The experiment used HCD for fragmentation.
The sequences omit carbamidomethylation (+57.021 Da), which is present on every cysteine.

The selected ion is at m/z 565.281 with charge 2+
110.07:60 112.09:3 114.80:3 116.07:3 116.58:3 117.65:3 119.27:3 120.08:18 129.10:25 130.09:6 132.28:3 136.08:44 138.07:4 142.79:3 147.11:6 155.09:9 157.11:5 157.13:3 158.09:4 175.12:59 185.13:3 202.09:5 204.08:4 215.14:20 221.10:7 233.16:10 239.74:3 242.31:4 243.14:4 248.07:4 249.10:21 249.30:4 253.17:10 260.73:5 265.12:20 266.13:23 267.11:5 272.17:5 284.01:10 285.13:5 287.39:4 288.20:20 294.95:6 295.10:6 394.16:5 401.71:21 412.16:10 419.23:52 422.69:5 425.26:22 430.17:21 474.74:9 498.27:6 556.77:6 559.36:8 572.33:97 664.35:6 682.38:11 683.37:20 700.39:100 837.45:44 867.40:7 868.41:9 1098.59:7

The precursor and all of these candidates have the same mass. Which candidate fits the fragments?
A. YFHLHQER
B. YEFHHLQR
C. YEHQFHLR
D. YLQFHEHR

The peptide is YEHQFHLR (C).

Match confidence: confident
Annotation: 175.12 y1 | 288.20 y2 | 425.26 y3 | 572.33 y4 | 700.39 y5 | 837.45 y6 | 419.23 y6++ | 430.17 b3 | 157.11 y1-H2O | 158.09 y1-NH3 | 683.37 y5-NH3 | 474.74 y7-H2O++ | 412.16 b3-H2O | 265.12 a2 | 556.77 parent-NH3++ | 249.10 int EH-H2O | 266.13 int HQ | 267.11 int EH | 285.13 int FH | 110.07 immonium H | 112.09 immonium R-NH3 | 120.08 immonium F | 136.08 immonium Y